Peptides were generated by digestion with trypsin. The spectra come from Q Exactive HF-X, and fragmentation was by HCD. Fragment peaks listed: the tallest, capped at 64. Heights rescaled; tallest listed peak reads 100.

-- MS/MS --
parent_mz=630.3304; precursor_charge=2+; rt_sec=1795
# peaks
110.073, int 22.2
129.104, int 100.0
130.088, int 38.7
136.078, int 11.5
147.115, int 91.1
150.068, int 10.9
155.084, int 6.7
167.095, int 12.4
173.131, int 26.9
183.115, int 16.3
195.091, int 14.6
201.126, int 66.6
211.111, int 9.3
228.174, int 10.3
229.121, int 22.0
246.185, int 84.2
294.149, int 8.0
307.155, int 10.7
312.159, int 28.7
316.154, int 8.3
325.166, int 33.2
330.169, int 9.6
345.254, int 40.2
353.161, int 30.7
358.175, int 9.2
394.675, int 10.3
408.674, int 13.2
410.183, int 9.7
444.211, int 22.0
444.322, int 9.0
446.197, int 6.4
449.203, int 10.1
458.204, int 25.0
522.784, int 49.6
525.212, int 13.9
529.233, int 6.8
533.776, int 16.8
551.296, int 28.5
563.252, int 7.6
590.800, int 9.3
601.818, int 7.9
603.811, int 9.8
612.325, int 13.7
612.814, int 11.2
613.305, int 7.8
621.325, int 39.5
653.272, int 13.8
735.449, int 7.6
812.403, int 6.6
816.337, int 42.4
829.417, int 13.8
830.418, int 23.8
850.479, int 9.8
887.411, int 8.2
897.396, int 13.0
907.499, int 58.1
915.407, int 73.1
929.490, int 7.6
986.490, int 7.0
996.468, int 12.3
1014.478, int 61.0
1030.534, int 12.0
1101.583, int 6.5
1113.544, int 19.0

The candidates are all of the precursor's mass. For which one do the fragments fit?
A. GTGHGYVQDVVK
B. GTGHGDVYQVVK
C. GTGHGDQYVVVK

Answer: C

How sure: 0.99
Explained peaks:
110.073 → immonium H
129.104 → y1-H2O
130.088 → y1-NH3
136.078 → immonium Y
147.115 → y1
167.095 → internal GH-CO
195.091 → internal GH
228.174 → y2-H2O
246.185 → y2
325.166 → a4
345.254 → y3
353.161 → b4
408.674 → b8^2
410.183 → b5
444.322 → y4
449.203 → b9-H2O^2
458.204 → b9^2
522.784 → y9^2
525.212 → b6
551.296 → y10^2
601.818 → y11^2
621.325 → p-H2O^2
653.272 → b7
735.449 → y6
816.337 → b8
850.479 → y7
887.411 → a9
897.396 → b9-H2O
907.499 → y8
915.407 → b9
996.468 → b10-H2O
1014.478 → b10
1101.583 → y10
1113.544 → b11